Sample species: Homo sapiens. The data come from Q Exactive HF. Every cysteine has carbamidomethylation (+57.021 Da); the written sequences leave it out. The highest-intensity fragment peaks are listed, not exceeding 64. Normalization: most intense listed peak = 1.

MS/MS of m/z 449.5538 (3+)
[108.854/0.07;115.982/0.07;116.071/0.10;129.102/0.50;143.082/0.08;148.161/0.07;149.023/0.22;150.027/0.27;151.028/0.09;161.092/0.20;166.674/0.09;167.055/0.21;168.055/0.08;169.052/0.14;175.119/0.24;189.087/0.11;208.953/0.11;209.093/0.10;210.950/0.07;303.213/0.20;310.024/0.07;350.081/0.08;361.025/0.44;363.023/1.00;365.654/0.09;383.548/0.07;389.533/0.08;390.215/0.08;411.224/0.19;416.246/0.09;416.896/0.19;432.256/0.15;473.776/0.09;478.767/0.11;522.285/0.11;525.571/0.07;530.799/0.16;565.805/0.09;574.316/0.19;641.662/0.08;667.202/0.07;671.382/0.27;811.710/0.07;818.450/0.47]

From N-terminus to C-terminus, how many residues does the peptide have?
Length: 11 residues.

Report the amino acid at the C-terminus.
R (arginine).

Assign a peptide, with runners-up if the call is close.
TSNKFGS[+79.9663]LEKR, almost certain

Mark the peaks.
818.450 [y7-H3PO4]; 671.382 [y6-H3PO4]; 175.119 [y1]; 161.092 [a2]; 303.213 [y2]; 416.896 [parent-H3PO4+++]; 574.316 [y10-H3PO4++]; 530.799 [y9-H3PO4++]; 432.256 [y3]; 189.087 [b2]; 473.776 [y8-H3PO4++]; 390.215 [int(NKF)]